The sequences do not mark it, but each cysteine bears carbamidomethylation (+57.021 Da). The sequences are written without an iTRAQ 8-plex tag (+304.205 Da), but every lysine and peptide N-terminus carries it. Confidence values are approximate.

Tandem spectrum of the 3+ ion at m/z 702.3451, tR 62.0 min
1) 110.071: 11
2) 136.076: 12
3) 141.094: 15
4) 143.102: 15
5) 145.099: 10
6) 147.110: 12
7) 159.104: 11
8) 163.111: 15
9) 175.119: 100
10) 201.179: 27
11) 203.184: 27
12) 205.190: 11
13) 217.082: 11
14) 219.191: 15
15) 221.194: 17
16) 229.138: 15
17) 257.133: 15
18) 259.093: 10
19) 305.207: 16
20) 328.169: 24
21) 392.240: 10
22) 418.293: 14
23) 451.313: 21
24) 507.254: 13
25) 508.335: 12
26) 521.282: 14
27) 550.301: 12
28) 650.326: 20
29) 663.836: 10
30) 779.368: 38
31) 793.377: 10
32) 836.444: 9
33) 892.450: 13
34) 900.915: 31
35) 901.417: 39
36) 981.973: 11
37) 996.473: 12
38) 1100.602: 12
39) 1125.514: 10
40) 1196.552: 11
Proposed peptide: SEEELAECFRIFDR
Confidence: 99%
Modified residues: only the fixed ones | Molecular formula: C84[13C]7H141N24[15N]O30S | Theoretical neutral mass: 2104.0202 Da | Bonds covered: 8 of 13 | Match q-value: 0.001 | Order not fixed by the main ion series: A6-E7, C8-R10, I11-D13
Interpreted peaks:
m/z 175.119: y1
m/z 392.240: b1
m/z 507.254: y7++
m/z 521.282: b2
m/z 550.301: y4
m/z 650.326: b3
m/z 663.836: y10++
m/z 779.368: b4
m/z 836.444: y6-NH3
m/z 892.450: b5
m/z 996.473: y7-NH3
m/z 1125.514: y8-NH3
m/z 1196.552: y9-NH3

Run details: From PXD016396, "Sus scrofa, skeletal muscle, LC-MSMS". The origin of the sample is Sus scrofa domesticus. Muscle lysed in SDS/urea buffer with PMSF, reduced with TCEP, alkylated with iodoacetamide, trypsin digested, iTRAQ 8-plex labelled, pooled and fractionated; nano-LC-MS/MS on an Orbitrap instrument. Conditions of this sample: run type: fraction series; strain: Duroc x Landrace x Large White crossbred; material: longissimus dorsi skeletal muscle; multiplexed diets: control (1.31% lysine), lysine deficiency (0.83% lysine), lysine rescue, pooled reference; fraction: 12. Cleaved with trypsin. Note that the data were acquired on Orbitrap Fusion with HCD fragmentation.